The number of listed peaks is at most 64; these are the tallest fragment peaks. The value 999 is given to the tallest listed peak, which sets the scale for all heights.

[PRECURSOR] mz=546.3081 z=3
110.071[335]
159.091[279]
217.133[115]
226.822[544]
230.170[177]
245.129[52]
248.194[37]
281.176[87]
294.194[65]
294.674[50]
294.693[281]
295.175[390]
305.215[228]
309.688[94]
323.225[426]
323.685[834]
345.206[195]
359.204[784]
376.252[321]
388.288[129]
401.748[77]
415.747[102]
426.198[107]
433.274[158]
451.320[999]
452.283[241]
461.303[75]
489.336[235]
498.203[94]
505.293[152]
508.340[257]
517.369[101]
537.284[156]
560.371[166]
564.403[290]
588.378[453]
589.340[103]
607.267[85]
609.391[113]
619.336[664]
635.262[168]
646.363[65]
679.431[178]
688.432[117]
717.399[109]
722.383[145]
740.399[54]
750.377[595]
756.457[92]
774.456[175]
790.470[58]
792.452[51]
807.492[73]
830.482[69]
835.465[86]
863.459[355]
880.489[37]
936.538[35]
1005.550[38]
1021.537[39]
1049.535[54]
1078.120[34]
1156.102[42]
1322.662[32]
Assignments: [(451.32, "y1"), (588.38, "y2"), (294.69, "y2^2"), (774.46, "y3"), (376.25, "b1"), (505.29, "b2"), (619.34, "b3"), (750.38, "b4"), (863.46, "b5"), (1049.54, "b6"), (722.38, "a4"), (835.47, "a5"), (110.07, "immonium H"), (159.09, "immonium W"), (305.22, "cleaved tag")]
Top hit: [+304.2071]-AENMLWHK[+304.2071]
ID confidence: 99%
PTMs: a TMTpro tag on the N-terminus and a TMTpro tag on K8; Monoisotopic mass: 1635.9052 Da; Error: -1.7 ppm; Stretches of unproven order: none

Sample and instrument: The protease used was trypsin. Mass spectrometer: Orbitrap Fusion Lumos.